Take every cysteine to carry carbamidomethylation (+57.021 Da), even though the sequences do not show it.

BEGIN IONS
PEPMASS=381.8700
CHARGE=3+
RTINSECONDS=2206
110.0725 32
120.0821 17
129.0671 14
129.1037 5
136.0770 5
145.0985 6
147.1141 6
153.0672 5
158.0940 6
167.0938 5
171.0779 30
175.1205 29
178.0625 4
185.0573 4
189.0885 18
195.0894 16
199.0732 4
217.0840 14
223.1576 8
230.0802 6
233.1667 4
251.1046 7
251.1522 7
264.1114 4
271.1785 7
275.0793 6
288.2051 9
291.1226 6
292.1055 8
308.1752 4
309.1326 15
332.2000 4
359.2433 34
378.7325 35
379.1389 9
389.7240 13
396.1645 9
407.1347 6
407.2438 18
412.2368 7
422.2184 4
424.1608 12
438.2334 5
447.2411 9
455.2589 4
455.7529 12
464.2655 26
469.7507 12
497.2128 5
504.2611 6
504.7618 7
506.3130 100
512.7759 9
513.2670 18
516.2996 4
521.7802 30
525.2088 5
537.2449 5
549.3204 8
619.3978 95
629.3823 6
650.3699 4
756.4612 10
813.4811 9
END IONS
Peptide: TDNGHLFALR
Conf.: 99%
Modified residues: none
Cleavages seen: 9 of 9
Residues whose order the peaks leave open: none
Peaks accounted for: {"y(4)": 506.31, "y(5)": 619.40, "y(6) 2+": 378.73, "y(3)": 359.24, "imm(H)": 110.07, "y(9) 2+": 521.78, "y(1)": 175.12, "y(8) 2+": 464.27, "a(2)": 189.09, "y(7) 2+": 407.24, "y(9)-NH3 2+": 513.27, "imm(F)": 120.08, "int. GH": 195.09, "int. NGH": 309.13, "b(2)": 217.08, "int. DNGH": 424.16, "y(8)-NH3 2+": 455.75, "y(6)": 756.46, "y(9)-H2O 2+": 512.78, "y(2)": 288.21, "y(7)": 813.48, "int. HL-CO": 223.16, "y(2)-NH3": 271.18, "int. HL": 251.15, "int. DN": 230.08, "y(1)-NH3": 158.09, "int. GH-CO": 167.09, "b(5)": 525.21, "a(5)": 497.21, "int. GHL": 308.18, "int. LFA": 332.20, "b(2)-H2O": 199.07, "int. NGHL": 422.22}

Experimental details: Taxonomy: Homo sapiens. The fragments were produced by HCD.